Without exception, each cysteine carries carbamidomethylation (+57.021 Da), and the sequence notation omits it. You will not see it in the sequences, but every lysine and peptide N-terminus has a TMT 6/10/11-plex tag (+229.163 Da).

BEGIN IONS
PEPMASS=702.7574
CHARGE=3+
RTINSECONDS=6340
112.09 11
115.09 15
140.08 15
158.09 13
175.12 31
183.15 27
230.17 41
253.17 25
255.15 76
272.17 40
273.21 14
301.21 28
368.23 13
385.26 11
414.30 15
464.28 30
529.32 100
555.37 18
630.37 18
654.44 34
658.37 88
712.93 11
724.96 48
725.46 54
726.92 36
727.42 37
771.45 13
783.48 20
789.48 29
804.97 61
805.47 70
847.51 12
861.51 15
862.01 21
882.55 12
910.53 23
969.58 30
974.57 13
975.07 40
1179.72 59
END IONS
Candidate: ALDEIRPISVEVGILPR (0.99)
Formula: C92[13C]4H165N24[15N]O27
Error: +4.4 ppm
Explained intensity: 88%
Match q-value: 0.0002
Protein match: Polyribonucleotide nucleotidyltransferase (pnp, B8FR00)
Protein positions: 325-341
Precursor neutral mass: 2105.250 Da
Order taken from the database: P7-I8
Peak labels:
- imm R-17, 112.09
- y1-17, 158.09
- y1, 175.12
- whole tag, 230.17
- y2-17, 255.15
- y2, 272.17
- a1, 273.21
- b1, 301.21
- y3-17, 368.23
- y3, 385.26
- b2, 414.30
- b6^2, 464.28
- b3, 529.32
- y5, 555.37
- a4, 630.37
- y6, 654.44
- b4, 658.37
- y13^2, 724.96
- y13^2 iso1, 725.46
- b11^2, 726.92
- b11^2 iso1, 727.42
- b5, 771.45
- y7, 783.48
- y14^2, 789.48
- b13^2, 804.97
- b13^2 iso1, 805.47
- b14^2, 861.51
- b14^2 iso1, 862.01
- y8, 882.55
- b6-17, 910.53
- y9, 969.58
- y11, 1179.72

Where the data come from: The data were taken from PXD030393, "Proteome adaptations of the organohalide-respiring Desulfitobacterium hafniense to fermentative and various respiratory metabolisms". Origin (species): Desulfitobacterium hafniense DCB-2. Experimental condition: strain: DCB-2; material: cells; extract: OFF-Gel peptide fraction; fraction: 02. The protease here was trypsin. The instrument in this experiment was Orbitrap Fusion Lumos; ions were fragmented by HCD.